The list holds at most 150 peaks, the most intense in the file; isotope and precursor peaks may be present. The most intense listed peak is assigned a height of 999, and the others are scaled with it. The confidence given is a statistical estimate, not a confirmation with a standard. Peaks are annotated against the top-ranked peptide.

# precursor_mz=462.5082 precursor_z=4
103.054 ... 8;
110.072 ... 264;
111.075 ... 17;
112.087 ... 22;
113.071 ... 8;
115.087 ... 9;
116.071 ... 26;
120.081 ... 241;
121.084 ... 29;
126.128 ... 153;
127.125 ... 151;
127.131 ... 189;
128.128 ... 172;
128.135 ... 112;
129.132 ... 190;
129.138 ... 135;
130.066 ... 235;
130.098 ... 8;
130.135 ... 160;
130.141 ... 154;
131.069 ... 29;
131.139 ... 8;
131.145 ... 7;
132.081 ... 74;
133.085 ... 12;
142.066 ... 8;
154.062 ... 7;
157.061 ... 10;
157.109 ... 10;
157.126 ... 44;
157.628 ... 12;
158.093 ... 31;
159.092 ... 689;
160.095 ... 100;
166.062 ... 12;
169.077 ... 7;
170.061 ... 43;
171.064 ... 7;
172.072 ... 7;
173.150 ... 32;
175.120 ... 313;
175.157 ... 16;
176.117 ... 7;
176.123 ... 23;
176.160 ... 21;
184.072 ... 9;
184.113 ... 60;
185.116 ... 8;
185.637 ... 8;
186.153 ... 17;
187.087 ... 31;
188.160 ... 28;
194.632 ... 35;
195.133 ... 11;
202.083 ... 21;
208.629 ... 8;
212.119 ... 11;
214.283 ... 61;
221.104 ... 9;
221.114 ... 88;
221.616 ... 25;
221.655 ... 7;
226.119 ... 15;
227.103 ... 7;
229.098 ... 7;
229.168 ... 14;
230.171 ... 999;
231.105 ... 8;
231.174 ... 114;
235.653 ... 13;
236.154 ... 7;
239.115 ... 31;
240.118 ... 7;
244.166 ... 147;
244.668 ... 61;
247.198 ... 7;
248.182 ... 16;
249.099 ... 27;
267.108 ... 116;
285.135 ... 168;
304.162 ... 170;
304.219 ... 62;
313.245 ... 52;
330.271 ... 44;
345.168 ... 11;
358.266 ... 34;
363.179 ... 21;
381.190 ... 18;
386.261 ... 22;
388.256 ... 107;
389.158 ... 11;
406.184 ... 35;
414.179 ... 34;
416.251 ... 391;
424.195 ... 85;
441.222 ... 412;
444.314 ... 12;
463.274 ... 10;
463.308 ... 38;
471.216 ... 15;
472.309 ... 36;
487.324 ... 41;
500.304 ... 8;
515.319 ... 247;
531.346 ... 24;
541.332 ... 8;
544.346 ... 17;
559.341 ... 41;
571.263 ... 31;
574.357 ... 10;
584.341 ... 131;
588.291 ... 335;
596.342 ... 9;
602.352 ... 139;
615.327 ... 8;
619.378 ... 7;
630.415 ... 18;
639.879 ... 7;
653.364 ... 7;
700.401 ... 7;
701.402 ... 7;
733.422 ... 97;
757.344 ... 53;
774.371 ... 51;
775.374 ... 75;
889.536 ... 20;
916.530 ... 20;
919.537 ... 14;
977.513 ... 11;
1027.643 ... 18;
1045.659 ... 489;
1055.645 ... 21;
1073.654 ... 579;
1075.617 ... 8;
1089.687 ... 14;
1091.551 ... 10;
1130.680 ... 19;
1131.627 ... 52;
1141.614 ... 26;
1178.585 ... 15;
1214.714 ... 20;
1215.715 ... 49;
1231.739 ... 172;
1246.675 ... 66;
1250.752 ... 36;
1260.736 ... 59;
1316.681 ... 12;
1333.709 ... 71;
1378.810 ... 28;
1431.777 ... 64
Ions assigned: 175.120: y1 +R, 304.162: y2 +E, 441.222: y3 +H, 221.114: y3(2+), 588.291: y4 +F, 774.371: y5 +W, 1131.627: y6 +K(tmt), 1431.777: y9 +VSN, 416.251: b1 +(tmt)-W, 515.319: b2 +V, 602.352: b3 +S, 1073.654: b5 +NK(tmt), 157.109: y1-H2O, 158.093: y1-NH3, 424.195: y3-NH3, 571.263: y4-NH3, 757.344: y5-NH3, 584.341: b3-H2O, 1055.645: b5-H2O, 388.256: a1, 487.324: a2, 574.357: a3, 1045.659: a5, 184.072: SN-H2O internal, 202.083: SN internal, 239.115: HE-CO internal, 249.099: HE-H2O internal, 267.108: HE internal, 285.135: FH internal, 414.179: FHE internal, 444.314: NK(tmt)-CO internal, 471.216: WFH internal, 472.309: NK(tmt) internal, 541.332: SNK(tmt)-H2O internal, 544.346: K(tmt)W internal, 559.341: SNK(tmt) internal, 110.072: imm H, 112.087: imm R-NH3, 120.081: imm F, 159.092: imm W, 230.171: cleaved tag, 126.128: reporter ion, 127.125: reporter ion, 127.131: reporter ion, 128.128: reporter ion, 128.135: reporter ion, 129.132: reporter ion, 129.138: reporter ion, 130.135: reporter ion, 130.141: reporter ion, 131.139: reporter ion, 131.145: reporter ion, 111.075: imm H isotope, 121.084: imm F isotope, 160.095: imm W isotope, 176.123: y1 isotope, 221.616: y3(2+) isotope, 231.174: cleaved tag isotope, 240.118: HE-CO internal isotope
Call: (tmt)-WVSNK(tmt)WFHER
Probability correct: 99%
PTMs: a TMT 6/10/11-plex tag on the N-terminus and a TMT 6/10/11-plex tag on K5
Theoretical neutral mass: 1846.0044 Da
Mass error: -0.4 ppm
Matched intensity: 77%
Protein: Prolyl 4-hydroxylase subunit alpha-2 (P4HA2, O15460)
Position in protein: 512-521
Neutral mass: 1846.004 Da

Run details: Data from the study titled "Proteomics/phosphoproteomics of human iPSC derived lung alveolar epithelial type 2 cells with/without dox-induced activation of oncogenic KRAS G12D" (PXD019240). Organism of origin: Homo sapiens. Experimental condition: strain: iPSC line with NKX2-1 GFP and SFTPC tdTomato reporters; material: iPSC-derived alveolar epithelial type 2 cells; genotype: doxycycline-inducible KRAS G12D in AAVS1; extract: whole proteome; tmt mix: doxycycline vs vehicle. Digestion: trypsin. Spectra were acquired on Q Exactive HF-X. Where isotope peaks gave a fragment's charge, it was converted to its singly charged m/z.